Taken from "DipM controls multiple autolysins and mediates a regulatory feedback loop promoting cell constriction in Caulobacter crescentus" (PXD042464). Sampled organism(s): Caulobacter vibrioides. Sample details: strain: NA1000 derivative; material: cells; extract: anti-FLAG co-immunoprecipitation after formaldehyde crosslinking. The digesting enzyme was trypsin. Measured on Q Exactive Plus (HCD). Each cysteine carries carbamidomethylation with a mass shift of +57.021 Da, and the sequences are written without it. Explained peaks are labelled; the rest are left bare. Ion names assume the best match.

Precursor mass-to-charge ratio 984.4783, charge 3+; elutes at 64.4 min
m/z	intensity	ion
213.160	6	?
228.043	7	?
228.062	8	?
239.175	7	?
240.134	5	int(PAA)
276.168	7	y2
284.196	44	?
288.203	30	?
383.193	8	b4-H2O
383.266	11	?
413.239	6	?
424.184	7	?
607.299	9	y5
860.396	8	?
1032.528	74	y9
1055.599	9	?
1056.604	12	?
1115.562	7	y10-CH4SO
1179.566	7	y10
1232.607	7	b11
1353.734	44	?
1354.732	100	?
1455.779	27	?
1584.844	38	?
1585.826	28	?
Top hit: EGLTFDDVLLEPAASDVM(+15.99)PTQVTTETR (0.60) or other (0.40)
Neutral mass: 2950.413 Da